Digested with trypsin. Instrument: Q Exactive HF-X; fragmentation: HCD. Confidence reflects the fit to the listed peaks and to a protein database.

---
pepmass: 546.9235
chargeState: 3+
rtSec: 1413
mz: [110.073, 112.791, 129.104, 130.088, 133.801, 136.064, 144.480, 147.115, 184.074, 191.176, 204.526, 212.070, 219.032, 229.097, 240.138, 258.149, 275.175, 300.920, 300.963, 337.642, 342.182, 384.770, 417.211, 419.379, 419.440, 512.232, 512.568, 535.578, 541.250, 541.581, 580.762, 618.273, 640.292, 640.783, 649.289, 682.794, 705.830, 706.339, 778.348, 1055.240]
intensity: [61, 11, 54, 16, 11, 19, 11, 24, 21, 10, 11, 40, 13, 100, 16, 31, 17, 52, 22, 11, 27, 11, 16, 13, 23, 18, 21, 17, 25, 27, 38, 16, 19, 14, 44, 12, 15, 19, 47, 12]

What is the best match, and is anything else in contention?
NNIHTSGHGGMEEQK
Conf.: 99%

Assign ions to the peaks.
| m/z | ion |
|---|---|
| 147.115 | y1 |
| 275.175 | y2 |
| 778.348 | y7 |
| 580.762 | y11²⁺ |
| 649.289 | y12²⁺ |
| 705.830 | y13²⁺ |
| 229.097 | b2 |
| 342.182 | b3 |
| 618.273 | b12²⁺ |
| 682.794 | b13²⁺ |
| 129.104 | y1-H2O |
| 130.088 | y1-NH3 |
| 258.149 | y2-NH3 |
| 640.292 | y12-H2O²⁺ |
| 640.783 | y12-NH3²⁺ |
| 212.070 | b2-NH3 |
| 706.339 | b7-H2O |
| 541.250 | prec-NH3³⁺ |
| 110.073 | imm(H) |
| 541.581 | prec-NH3³⁺+i |

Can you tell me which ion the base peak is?
m/z 229.097 is assigned as b2, that is, the first 2 residues (NN), charge 1+.

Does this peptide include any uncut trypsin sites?
It has none.